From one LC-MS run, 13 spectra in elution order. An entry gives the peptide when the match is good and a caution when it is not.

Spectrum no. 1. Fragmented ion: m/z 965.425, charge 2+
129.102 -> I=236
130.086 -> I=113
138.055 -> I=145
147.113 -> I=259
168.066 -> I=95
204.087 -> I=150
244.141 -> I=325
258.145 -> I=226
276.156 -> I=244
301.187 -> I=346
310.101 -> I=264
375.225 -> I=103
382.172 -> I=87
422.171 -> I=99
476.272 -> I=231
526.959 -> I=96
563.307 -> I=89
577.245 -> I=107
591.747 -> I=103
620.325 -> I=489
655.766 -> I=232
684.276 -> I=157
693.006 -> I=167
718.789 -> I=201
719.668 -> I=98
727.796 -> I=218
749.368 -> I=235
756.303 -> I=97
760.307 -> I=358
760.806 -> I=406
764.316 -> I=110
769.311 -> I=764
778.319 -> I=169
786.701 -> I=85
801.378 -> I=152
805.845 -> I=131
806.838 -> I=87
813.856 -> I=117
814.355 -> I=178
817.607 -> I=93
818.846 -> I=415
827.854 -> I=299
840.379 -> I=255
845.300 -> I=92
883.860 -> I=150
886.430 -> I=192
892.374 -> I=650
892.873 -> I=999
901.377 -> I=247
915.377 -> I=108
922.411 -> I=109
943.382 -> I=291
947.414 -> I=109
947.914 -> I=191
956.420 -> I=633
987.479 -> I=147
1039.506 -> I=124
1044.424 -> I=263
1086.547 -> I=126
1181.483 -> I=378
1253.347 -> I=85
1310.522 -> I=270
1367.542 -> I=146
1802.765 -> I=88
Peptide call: RSYSC[Carbamidomethyl]QVM[Dioxidation]HEGSTVEK, probability 85%
Fragment assignments: y1 +K = 147.113, y2 +E = 276.156, y3 +V = 375.225, y4 +T = 476.272, y5 +S = 563.307, y6 +G = 620.325, y7 +E = 749.368, y8 +H = 886.430, b2 +RS = 244.141, b8 = 1044.424, b9 +H = 1181.483, b10 +E = 1310.522, b10^2 = 655.766, b11 +G = 1367.542, b11^2 = 684.276, b12^2 +S = 727.796, b13^2 +T = 778.319, b14^2 +V = 827.854, b15^2 +E = 892.374, y1-18 = 129.102, y1-17 = 130.086, y2-18 = 258.145, b6-18 = 764.316, b12-18^2 = 718.789, b13-18^2 = 769.311, b14-18^2 = 818.846, b15-17^2 = 883.860, precursor-18^2 = 956.420, b15^2 iso1 = 892.873

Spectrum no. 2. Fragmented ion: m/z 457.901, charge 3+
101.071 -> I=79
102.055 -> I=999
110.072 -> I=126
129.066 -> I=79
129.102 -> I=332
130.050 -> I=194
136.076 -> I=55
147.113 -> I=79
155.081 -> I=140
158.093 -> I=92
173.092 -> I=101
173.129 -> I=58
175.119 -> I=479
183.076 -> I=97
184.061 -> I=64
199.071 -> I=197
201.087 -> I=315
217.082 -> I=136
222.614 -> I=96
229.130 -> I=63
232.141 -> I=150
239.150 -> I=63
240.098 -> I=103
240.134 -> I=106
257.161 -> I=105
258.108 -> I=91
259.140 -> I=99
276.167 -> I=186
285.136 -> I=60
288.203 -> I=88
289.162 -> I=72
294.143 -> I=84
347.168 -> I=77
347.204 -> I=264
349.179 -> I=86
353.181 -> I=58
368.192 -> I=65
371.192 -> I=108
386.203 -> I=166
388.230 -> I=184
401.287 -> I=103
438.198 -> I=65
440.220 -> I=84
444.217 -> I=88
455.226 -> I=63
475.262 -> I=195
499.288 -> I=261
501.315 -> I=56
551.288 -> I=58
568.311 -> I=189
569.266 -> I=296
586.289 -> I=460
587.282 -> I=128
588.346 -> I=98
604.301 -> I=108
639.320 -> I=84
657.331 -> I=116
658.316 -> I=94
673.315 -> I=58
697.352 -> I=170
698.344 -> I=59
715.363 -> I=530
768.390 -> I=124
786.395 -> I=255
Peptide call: KQELSEAE[Dehydrated]QATR, probability 85%
Fragment assignments: y1 +R = 175.119, y2 +T = 276.167, y3 +A = 347.204, y4 +Q = 475.262, y5 +E[Dehydrated] = 586.289, y6 +A = 657.331, b2 +KQ = 257.161, b3 +E = 386.203, b4 +L = 499.288, b6 +SE = 715.363, b7 +A = 786.395, y1-17 = 158.093, y2-17 = 259.140, y4-18^2 = 229.130, y5-17 = 569.266, y5-17^2 = 285.136, y6-18 = 639.320, b2-18 = 239.150, b2-17 = 240.134, b3-18 = 368.192, b5-18 = 568.311, b6-18 = 697.352, b6-18^2 = 349.179, b7-18 = 768.390, int(AE[Dehydrated]-28) = 155.081, int(AT) = 173.092, int(AE[Dehydrated]) = 183.076, int(SE-18) = 199.071, int(EA) = 201.087, int(SE) = 217.082, int(E[Dehydrated]Q) = 240.098, int(QE) = 258.108, int(QEL-18) = 353.181, int(QEL) = 371.192, Q immonium = 101.071, E immonium = 102.055

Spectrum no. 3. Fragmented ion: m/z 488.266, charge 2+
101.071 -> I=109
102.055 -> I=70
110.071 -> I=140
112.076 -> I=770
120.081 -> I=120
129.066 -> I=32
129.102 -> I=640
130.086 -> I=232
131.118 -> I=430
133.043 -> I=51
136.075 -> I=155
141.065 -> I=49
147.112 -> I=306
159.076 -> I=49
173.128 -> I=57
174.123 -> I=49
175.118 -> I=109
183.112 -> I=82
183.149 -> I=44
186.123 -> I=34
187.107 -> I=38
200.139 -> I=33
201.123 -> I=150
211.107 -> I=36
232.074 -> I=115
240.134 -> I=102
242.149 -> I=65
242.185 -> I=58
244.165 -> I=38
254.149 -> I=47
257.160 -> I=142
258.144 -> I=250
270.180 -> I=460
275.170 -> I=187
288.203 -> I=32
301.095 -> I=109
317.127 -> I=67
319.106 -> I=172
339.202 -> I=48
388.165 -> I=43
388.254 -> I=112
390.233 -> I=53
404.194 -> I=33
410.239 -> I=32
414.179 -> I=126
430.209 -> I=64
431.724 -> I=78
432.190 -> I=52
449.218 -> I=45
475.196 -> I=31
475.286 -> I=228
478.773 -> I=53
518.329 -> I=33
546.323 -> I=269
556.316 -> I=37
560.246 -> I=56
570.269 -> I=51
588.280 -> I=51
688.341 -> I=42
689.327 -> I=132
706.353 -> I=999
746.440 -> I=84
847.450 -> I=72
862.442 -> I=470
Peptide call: none found

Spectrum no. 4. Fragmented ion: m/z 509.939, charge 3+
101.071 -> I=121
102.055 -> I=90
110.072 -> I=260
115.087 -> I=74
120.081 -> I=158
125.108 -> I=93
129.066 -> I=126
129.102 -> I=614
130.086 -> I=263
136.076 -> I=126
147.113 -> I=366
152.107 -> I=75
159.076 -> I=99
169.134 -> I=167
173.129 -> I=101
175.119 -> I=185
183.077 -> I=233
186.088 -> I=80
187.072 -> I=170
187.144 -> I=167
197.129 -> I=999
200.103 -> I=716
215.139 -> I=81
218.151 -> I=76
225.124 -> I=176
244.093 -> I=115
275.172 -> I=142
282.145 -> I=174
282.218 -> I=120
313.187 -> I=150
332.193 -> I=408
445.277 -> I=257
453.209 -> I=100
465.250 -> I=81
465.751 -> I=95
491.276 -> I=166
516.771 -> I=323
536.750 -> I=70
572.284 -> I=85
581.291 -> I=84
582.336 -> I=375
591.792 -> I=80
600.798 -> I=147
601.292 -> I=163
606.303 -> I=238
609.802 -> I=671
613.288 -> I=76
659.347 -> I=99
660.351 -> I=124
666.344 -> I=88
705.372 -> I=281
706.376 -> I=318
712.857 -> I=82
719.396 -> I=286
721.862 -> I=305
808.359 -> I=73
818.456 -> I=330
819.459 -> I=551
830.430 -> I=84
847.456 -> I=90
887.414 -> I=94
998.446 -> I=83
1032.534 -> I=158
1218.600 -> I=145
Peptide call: LT[Dehydrated]IGEGQQHHLGGAK, probability 85%
Fragment assignments: y1 +K = 147.113, y2 +A = 218.151, y3 +G = 275.172, y4 +G = 332.193, y5 +L = 445.277, y6 +H = 582.336, y7 +H = 719.396, y8 +Q = 847.456, y10 +GQ = 1032.534, y10^2 = 516.771, y11^2 +E = 581.291, y12 +G = 1218.600, y12^2 = 609.802, y13^2 +I = 666.344, b2 +LT[Dehydrated] = 197.129, y1-18 = 129.102, y1-17 = 130.086, y8-17 = 830.430, y11-18^2 = 572.284, y12-18^2 = 600.798, y12-17^2 = 601.292, a2 = 169.134, a3 = 282.218, int(GA) = 129.066, int(GE-28) = 159.076, int(GQ) = 186.088, int(GE) = 187.072, int(GEG) = 244.093, Q immonium = 101.071, E immonium = 102.055, H immonium = 110.072

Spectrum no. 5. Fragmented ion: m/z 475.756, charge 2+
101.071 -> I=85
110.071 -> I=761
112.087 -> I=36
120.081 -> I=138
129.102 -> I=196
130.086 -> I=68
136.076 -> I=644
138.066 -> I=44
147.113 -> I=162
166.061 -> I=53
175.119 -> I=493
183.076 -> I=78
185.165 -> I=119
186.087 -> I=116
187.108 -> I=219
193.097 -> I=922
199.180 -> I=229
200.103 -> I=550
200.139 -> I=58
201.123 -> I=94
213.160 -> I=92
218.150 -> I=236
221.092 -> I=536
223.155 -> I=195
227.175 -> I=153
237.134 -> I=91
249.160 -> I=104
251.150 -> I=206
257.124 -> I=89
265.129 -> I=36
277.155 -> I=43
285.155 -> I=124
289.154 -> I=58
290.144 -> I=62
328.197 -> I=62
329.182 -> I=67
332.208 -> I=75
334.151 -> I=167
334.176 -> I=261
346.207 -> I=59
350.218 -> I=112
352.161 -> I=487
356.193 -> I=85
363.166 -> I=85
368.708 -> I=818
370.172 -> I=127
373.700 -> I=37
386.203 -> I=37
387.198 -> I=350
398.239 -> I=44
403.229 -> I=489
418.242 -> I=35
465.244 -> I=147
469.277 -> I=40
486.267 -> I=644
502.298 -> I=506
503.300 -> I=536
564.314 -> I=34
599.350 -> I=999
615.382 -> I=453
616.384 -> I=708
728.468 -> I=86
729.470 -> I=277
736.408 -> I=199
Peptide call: DVHLVPDR, probability 99%
Fragment assignments: y1 +R = 175.119, y2 +D = 290.144, y3 +P = 387.198, y4 +V = 486.267, y5 +L = 599.350, y6 +H = 736.408, y6^2 = 368.708, y7^2 +V = 418.242, b3 +DVH = 352.161, b4 +L = 465.244, b5 +V = 564.314, y3-17 = 370.172, b3-18 = 334.151, a2 = 187.108, int(VHL) = 350.218, H immonium = 110.071, R-17 immonium = 112.087

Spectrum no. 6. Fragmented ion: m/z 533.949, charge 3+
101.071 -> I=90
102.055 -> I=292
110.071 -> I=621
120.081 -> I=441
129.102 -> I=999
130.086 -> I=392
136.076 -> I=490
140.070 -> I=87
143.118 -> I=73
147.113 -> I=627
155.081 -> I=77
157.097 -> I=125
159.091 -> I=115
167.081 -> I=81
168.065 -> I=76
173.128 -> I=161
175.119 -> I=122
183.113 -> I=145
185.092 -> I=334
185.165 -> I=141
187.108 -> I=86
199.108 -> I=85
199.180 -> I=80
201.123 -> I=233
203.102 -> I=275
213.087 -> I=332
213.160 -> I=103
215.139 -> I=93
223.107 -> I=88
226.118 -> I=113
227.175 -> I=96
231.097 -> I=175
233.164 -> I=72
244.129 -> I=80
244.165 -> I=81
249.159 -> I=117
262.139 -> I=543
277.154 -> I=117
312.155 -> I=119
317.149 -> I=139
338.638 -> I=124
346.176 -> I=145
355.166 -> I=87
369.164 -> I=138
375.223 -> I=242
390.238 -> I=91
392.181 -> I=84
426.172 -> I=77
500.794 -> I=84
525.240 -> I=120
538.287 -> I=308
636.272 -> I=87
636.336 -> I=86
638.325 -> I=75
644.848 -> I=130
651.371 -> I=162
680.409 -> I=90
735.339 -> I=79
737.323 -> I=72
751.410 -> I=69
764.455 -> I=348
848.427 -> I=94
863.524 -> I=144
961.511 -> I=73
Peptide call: TE[Dehydrated]VSSNHVLIYLDK, probability 45%; T[Dehydrated]EVSSNHVLIYLDK, probability 25%; TEVS[Dehydrated]SNHVLIYLDK, probability 5%; TEVSS[Dehydrated]NHVLIYLDK, probability 5%
Fragment assignments (best match): y1 +K = 147.113, y2 +D = 262.139, y3 +L = 375.223, y4 +Y = 538.287, y5 +I = 651.371, y6 +L = 764.455, y7 +V = 863.524, y8^2 +H = 500.794, y11^2 +SSN = 644.848, b2 +TE[Dehydrated] = 213.087, b3 +V = 312.155, b7 = 737.323, b7^2 = 369.164, y1-18 = 129.102, y1-17 = 130.086, y2-18 = 244.129, y11-17^2 = 636.336, a2 = 185.092, int(VL-28) = 185.165, int(VS) = 187.108, int(LI-28) = 199.180, int(VL) = 213.160, int(LI) = 227.175, int(IY-28) = 249.159, int(IY) = 277.154, int(LIY) = 390.238, int(YLD) = 392.181, int(SSNH) = 426.172, H immonium = 110.071, Y immonium = 136.076

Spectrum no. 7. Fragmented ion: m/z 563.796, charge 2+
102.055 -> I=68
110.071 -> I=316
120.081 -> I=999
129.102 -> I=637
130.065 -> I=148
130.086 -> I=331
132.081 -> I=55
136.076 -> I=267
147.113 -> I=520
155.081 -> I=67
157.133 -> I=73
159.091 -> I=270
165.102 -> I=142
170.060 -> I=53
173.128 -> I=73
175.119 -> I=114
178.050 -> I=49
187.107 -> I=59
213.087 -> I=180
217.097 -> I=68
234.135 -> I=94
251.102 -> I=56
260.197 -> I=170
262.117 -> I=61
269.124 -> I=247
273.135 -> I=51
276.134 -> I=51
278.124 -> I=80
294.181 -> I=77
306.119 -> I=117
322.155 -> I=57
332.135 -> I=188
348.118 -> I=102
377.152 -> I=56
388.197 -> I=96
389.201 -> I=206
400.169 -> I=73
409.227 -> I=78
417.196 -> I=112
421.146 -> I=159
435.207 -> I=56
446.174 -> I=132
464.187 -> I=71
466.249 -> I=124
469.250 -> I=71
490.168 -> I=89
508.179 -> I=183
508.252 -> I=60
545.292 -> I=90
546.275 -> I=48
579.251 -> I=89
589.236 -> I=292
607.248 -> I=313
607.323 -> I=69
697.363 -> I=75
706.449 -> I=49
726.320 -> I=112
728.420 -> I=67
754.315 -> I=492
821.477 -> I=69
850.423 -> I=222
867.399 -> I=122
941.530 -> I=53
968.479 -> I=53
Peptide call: KSM[Oxidation]DEFLLK, probability 95%
Fragment assignments: y1 +K = 147.113, y2 +L = 260.197, b5 = 607.248, b6 +F = 754.315, b7 +L = 867.399, y1-18 = 129.102, y1-17 = 130.086, b5-18 = 589.236, a5 = 579.251, a6 = 726.320, E immonium = 102.055, F immonium = 120.081

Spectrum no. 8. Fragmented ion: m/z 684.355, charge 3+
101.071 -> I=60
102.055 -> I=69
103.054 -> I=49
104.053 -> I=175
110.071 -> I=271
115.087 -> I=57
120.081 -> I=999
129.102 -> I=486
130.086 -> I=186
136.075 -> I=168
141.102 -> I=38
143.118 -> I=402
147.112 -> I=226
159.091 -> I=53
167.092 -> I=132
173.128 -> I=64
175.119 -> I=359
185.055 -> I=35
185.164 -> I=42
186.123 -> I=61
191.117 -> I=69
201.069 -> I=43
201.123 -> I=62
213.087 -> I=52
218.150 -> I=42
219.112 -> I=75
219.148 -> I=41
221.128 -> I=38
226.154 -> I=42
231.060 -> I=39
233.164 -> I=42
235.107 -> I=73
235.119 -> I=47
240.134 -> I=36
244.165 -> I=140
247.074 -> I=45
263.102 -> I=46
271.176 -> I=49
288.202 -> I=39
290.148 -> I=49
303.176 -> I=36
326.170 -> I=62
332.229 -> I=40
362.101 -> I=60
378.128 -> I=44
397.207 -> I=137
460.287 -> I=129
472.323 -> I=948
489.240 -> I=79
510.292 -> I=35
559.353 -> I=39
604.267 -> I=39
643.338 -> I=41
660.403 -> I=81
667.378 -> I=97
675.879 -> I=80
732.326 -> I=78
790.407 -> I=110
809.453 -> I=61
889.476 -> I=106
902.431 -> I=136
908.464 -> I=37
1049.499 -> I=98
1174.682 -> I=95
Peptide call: K[Carbamidomethyl]VEGTAFVIFGIQDGEQR, probability 55%; KVE[Carbamidomethyl]GTAFVIFGIQDGEQR, probability 15%
Fragment assignments (best match): y1 +R = 175.119, y2 +Q = 303.176, y4 +GE = 489.240, y5 +D = 604.267, y6 +Q = 732.326, y8 +GI = 902.431, y9 +F = 1049.499, b6 = 643.338, b7 +F = 790.407, b8 +V = 889.476, b3-17 = 397.207, Q immonium = 101.071, E immonium = 102.055, F immonium = 120.081

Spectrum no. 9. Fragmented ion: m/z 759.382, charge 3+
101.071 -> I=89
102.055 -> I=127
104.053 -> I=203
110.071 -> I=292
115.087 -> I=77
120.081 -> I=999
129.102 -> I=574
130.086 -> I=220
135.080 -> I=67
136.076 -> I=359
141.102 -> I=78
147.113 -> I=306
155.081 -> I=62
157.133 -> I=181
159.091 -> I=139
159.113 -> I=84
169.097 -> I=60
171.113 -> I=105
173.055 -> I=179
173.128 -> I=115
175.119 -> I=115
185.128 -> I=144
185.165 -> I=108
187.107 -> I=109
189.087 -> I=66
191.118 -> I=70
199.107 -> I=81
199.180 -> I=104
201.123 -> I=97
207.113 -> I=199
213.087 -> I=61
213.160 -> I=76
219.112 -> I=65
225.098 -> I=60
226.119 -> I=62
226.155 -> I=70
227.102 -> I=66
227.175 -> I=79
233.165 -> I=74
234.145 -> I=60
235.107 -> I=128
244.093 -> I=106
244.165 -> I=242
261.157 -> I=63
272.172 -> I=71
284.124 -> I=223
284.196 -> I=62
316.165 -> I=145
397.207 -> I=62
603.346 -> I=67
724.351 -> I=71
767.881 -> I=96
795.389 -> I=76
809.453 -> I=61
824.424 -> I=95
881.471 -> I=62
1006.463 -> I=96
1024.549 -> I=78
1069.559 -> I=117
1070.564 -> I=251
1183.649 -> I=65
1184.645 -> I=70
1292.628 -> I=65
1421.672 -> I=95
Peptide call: MGPTELLIEMEDWKGDK[Carbamidomethyl]VK, probability 35%
Fragment assignments: y1 +K = 147.113, y5 = 603.346, y10 = 1292.628, y11 +E = 1421.672, y12^2 +I = 767.881, y13^2 +L = 824.424, y1-18 = 129.102, y1-17 = 130.086, E immonium = 102.055, M immonium = 104.053, W immonium = 159.091

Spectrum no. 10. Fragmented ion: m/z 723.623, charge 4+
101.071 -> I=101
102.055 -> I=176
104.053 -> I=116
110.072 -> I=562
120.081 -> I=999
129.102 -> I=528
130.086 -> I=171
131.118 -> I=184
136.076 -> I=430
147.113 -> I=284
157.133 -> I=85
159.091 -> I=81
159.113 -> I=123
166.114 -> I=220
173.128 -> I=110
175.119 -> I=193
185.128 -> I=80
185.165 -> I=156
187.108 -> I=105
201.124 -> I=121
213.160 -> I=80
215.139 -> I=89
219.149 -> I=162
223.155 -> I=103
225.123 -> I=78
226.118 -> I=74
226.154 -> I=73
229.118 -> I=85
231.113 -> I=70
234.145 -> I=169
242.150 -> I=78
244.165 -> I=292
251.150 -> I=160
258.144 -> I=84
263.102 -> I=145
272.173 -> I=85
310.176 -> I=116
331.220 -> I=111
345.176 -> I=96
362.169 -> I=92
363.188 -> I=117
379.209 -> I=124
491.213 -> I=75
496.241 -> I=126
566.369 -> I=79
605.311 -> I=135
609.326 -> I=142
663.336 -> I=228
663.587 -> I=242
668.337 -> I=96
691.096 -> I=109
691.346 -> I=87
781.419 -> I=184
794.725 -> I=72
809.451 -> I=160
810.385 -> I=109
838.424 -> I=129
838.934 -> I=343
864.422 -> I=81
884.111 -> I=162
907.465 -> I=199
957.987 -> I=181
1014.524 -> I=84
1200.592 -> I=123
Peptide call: LQHLENELTHDIITK[Formyl]FLENEDRR, probability 75%; LQHLENELTHDIIT[Formyl]KFLENEDRR, probability 15%
Fragment assignments (best match): y1 +R = 175.119, y2 +R = 331.220, y2^2 = 166.114, y10^2 = 668.337, y12^2 +II = 781.419, y13^2 +D = 838.934, y15^2 +TH = 957.987, y16^2 +L = 1014.524, y19^2 +ENE = 1200.592, y20^3 +L = 838.424, y21^3 +H = 884.111, y21^4 = 663.336, b2 +LQ = 242.150, b3 +H = 379.209, b7 = 864.422, b2-17 = 225.123, Q immonium = 101.071, E immonium = 102.055, H immonium = 110.072, F immonium = 120.081, y21^4 iso1 = 663.587

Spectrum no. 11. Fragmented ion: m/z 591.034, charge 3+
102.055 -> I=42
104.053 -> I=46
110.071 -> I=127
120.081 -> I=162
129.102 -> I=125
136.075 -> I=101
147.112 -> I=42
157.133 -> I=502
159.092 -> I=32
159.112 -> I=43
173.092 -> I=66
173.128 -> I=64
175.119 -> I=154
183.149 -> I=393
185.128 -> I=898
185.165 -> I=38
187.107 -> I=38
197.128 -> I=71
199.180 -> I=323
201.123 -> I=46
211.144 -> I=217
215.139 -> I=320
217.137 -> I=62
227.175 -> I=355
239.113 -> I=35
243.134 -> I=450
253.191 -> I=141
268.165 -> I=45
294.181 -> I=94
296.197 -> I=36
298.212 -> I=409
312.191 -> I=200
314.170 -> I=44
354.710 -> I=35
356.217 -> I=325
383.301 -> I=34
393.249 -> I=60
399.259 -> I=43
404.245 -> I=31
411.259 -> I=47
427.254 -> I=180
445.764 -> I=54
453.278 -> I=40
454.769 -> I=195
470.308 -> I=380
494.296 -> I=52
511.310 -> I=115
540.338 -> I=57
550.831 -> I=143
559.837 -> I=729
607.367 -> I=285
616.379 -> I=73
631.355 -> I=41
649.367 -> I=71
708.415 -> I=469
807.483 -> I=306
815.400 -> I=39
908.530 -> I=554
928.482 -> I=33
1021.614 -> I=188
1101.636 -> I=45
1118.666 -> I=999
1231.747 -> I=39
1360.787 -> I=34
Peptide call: IALLEIPLTVTHPVVR, probability 99%
Fragment assignments: y1 +R = 175.119, y4 +PVV = 470.308, y5 +H = 607.367, y6 +T = 708.415, y6^2 = 354.710, y7 +V = 807.483, y7^2 = 404.245, y8 +T = 908.530, y8^2 = 454.769, y9 +L = 1021.614, y9^2 = 511.310, y10 +P = 1118.666, y10^2 = 559.837, y11 +I = 1231.747, y11^2 = 616.379, y12 +E = 1360.787, b2 +IA = 185.128, b3 +L = 298.212, b5 +LE = 540.338, y4-17 = 453.278, y8-18^2 = 445.764, y10-17 = 1101.636, y10-18^2 = 550.831, a2 = 157.133, int(TV-28) = 173.128, int(IP-28) = 183.149, int(PV) = 197.128, int(LL-28) = 199.180, int(TV) = 201.123, int(IP) = 211.144, int(LT) = 215.139, int(LL) = 227.175, int(TH) = 239.113, int(LE) = 243.134, int(PLT-18) = 294.181, int(PVV) = 296.197, int(PLT) = 312.191, int(LLE) = 356.217, int(PLTV) = 411.259, int(ALLE) = 427.254, int(PLTVTH) = 649.367, E immonium = 102.055, H immonium = 110.071

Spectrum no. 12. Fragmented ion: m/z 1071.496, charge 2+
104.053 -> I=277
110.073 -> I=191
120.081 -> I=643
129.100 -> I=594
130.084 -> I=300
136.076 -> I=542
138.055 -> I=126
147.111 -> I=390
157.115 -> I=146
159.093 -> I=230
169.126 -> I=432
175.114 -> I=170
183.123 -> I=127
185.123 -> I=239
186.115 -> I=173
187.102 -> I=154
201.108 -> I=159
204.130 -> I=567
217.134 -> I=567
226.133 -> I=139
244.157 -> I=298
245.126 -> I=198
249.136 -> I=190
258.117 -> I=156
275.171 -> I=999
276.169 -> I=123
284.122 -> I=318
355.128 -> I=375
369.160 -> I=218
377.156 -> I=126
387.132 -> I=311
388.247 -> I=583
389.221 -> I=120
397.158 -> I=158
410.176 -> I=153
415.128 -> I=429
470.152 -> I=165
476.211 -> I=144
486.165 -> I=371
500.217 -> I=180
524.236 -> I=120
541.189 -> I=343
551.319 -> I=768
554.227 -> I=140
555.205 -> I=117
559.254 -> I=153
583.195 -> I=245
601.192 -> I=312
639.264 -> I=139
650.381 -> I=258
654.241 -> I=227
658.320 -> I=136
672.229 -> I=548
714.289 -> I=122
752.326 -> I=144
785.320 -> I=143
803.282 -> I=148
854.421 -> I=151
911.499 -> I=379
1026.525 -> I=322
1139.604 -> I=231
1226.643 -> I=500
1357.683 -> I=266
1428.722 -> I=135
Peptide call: IMN[Ammonia-loss]GEADAMSLDGGFVYIAGK, probability 65%
Fragment assignments: y1 +K = 147.111, y3 +AG = 275.171, y5 +YI = 551.319, y6 +V = 650.381, y9 +GGF = 911.499, y10 +D = 1026.525, y11 +L = 1139.604, y12 +S = 1226.643, y13 +M = 1357.683, y14 +A = 1428.722, b8 = 785.320, y1-17 = 130.084, a2 = 217.134, int(N[Ammonia-loss]GEA) = 355.128, int(MN[Ammonia-loss]GE) = 415.128, M immonium = 104.053, F immonium = 120.081, Y immonium = 136.076

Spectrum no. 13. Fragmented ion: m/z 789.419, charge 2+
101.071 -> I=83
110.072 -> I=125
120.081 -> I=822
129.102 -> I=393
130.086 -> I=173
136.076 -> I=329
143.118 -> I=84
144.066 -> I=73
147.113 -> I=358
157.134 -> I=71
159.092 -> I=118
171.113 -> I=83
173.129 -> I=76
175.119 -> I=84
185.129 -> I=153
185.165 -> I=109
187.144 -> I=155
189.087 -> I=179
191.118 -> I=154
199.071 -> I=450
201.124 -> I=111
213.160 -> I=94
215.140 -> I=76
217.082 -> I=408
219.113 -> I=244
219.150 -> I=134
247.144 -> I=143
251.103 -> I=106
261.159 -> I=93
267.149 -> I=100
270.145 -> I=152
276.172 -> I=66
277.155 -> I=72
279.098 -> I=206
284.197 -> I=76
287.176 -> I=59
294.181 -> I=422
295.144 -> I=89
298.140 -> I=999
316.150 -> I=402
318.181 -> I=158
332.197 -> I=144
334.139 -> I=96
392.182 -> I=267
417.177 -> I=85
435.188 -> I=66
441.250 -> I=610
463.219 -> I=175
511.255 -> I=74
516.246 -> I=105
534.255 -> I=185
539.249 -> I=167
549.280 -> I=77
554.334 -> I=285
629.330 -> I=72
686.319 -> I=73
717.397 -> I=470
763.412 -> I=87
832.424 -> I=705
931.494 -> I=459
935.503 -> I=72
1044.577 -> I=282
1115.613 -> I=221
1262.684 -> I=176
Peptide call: DTVFALVN[Deamidated]YIFFK, probability 99%
Fragment assignments: y1 +K = 147.113, y2 +F = 294.181, y3 +F = 441.250, y4 +I = 554.334, y5 +Y = 717.397, y6 +N[Deamidated] = 832.424, y7 +V = 931.494, y8 +L = 1044.577, y9 +A = 1115.613, y10 +F = 1262.684, b2 +DT = 217.082, b3 +V = 316.150, b4 +F = 463.219, b5 +A = 534.255, y1-18 = 129.102, y1-17 = 130.086, y2-18 = 276.172, y2-17 = 277.155, b2-18 = 199.071, b3-18 = 298.140, b5-18 = 516.246, b6-18 = 629.330, a2 = 189.087, int(AL-28) = 157.134, int(TV-28) = 173.129, int(AL) = 185.129, int(LV-28) = 185.165, int(FA-28) = 191.118, int(TV) = 201.124, int(LV) = 213.160, int(FA) = 219.113, int(VF-28) = 219.150, int(VF) = 247.144, int(N[Deamidated]Y-28) = 251.103, int(IF) = 261.159, int(FF-28) = 267.149, int(N[Deamidated]Y) = 279.098, int(ALV) = 284.197, int(FF) = 295.144, int(VFA) = 318.181, int(FAL) = 332.197, int(N[Deamidated]YI) = 392.182, int(N[Deamidated]YIF) = 539.249, F immonium = 120.081, Y immonium = 136.076

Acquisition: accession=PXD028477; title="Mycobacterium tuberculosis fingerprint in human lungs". Species in the dataset: Homo sapiens and Mycobacterium tuberculosis H37Rv. Conditions of this sample: material: exhaled breath condensate; extract: total protein, trypsin digest. Proteolysis was carried out with trypsin. Measured on Q Exactive HF-X.